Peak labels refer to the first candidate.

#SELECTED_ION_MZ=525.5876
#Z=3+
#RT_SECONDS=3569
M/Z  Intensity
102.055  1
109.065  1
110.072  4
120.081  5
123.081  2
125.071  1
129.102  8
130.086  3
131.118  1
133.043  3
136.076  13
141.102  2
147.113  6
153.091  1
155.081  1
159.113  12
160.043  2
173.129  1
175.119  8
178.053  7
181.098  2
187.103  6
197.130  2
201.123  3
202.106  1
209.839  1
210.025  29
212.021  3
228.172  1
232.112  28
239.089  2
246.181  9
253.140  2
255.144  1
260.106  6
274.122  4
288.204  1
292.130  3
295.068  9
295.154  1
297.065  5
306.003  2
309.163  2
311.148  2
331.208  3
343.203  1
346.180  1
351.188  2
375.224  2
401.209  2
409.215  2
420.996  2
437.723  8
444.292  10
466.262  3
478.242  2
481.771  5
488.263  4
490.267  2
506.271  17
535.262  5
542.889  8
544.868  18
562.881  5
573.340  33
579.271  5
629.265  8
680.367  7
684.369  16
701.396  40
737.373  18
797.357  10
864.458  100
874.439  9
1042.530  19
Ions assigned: 147.113 y1 +K; 246.181 y2 +V; 680.367 y6; 737.373 y7 +G; 874.439 y8 +H; 437.723 y8²⁺; 1042.530 y10 +PA; 260.106 b2 +C(+57.02)V; 129.102 y1-H2O; 130.086 y1-NH3; 228.172 y2-H2O; 490.267 y4-H2O; 133.043 a1; 232.112 a2; 535.262 internal PAHGTA; 110.072 imm(H); 120.081 imm(F)
Sequences that fit: {"C(+57.02)VIC(+57.02)PAHGTAFDVK": 0.99}
Formula: C68H107N19O20S2
Calculated monoisotopic mass: 1573.7381 Da
Precursor error: +1.8 ppm
Bond coverage: 7 of 13
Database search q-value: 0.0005
Species: Chlamydomonas reinhardtii
Observed mass: 1573.741 Da
Order not shown by the fragments: C1-V2, I3-C4, P5-A6, T9-D12

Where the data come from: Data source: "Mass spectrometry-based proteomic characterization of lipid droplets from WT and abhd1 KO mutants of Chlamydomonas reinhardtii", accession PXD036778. The sample was sourced from Chlamydomonas reinhardtii. The sample: material: isolated lipid droplets; treatment: nitrogen starvation; genotype: wild type. enzyme=trypsin. Acquired on Q Exactive HF.